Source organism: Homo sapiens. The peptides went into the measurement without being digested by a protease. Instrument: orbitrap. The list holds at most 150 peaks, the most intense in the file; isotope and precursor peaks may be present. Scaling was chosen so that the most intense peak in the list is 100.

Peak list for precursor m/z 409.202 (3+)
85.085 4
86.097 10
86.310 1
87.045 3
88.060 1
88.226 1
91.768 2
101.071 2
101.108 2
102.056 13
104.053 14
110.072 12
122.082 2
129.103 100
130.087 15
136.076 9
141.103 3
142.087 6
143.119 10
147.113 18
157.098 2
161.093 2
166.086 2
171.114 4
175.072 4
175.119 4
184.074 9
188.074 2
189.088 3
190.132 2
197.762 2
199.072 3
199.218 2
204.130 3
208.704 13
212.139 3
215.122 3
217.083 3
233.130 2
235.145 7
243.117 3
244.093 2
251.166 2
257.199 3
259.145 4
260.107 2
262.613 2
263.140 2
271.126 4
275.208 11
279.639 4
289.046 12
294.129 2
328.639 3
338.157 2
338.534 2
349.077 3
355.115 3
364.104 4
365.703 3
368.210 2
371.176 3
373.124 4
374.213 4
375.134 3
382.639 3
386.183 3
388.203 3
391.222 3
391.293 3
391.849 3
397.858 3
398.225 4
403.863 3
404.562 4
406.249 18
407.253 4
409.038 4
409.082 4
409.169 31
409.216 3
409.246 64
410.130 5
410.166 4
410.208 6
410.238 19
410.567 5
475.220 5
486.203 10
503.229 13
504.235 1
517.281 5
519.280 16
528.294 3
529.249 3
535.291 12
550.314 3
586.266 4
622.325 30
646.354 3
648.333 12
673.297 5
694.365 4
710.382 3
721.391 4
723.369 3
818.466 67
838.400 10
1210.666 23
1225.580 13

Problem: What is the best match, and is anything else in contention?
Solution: KMQDTSEMKK
ID confidence: 0.99

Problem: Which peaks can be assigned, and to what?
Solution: 101.071 [immonium Q] | 101.108 [a_1+] | 102.056 [immonium E] | 104.053 [immonium M] | 129.103 [y_1-H2O+] | 130.087 [y_1-NH3+] | 147.113 [y_1+] | 243.117 [b_2-NH3+] | 257.199 [y_2-H2O+] | 259.145 [y_4-H2O++] | 275.208 [y_2+] | 294.129 [b_5-NH3++] | 371.176 [b_3-NH3+] | 375.134 [int MQD] | 388.203 [b_3+] | 406.249 [y_3+] | 407.253 [y_3+ isotope] | 475.220 [y_8-NH3++] | 486.203 [b_4-NH3+] | 503.229 [b_4+] | 504.235 [b_4+ isotope] | 517.281 [y_4-H2O+] | 535.291 [y_4+] | 586.266 [b_5-H2O+] | 622.325 [y_5+] | 673.297 [b_6-H2O+] | 723.369 [y_6+] | 838.400 [y_7+]

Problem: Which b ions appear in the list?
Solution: b3 and b4.

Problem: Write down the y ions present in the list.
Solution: y1, y2, y3, y4, y5, y6 and y7.

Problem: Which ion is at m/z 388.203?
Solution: Ion: b_3+. m/z: 388.203. Corresponds to the first 3 residues (KMQ), charge 1+.

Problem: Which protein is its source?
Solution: Utrophin (UTRN, P46939), residues 720 to 729.